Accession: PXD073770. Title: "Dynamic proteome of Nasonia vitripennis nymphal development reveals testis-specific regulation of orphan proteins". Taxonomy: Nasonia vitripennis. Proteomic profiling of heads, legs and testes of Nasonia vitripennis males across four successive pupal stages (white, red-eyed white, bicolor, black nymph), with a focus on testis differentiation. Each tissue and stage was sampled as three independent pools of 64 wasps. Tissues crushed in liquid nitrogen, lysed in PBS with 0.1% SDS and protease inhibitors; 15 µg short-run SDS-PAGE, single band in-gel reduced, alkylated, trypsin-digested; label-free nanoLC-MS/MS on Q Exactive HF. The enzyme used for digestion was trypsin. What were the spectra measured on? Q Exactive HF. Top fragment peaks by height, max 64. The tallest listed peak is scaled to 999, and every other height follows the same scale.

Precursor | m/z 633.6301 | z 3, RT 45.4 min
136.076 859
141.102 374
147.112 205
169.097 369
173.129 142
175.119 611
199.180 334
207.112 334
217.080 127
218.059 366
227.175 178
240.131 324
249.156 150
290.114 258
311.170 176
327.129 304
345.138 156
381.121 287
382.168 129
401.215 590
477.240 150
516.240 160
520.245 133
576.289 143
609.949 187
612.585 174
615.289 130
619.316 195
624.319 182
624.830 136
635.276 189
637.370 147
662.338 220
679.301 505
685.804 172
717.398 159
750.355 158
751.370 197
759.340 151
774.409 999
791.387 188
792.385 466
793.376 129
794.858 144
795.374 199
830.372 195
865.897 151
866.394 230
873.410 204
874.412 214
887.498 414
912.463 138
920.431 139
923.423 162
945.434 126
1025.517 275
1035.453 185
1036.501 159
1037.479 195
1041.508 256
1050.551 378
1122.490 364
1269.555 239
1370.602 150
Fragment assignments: 175.119: y1 +R | 662.338: y5 | 791.387: y6 +E | 920.431: y7 +E | 1035.453: y8 +D | 1122.490: y9 +S | 1269.555: y10 +F | 635.276: y10 2+ | 1370.602: y11 +T | 685.804: y11 2+ | 759.340: y12 2+ +F | 794.858: y13 2+ +A | 830.372: y14 2+ +A | 865.897: y15 2+ +A | 609.949: y16 3+ +P | 169.097: b2 +AP | 240.131: b3 +A | 311.170: b4 +A | 141.102: a2 | 866.394: y15 2+ M+1
Proposed peptide: APAAAFTFSDEEEETKR (99%)
PTMs: none
Calculated monoisotopic mass: 1897.8694 Da
Precursor mass error: -0.5 ppm
Matched intensity: 30%
Bond coverage: 13 of 16
Stretches of unproven order: E13-K16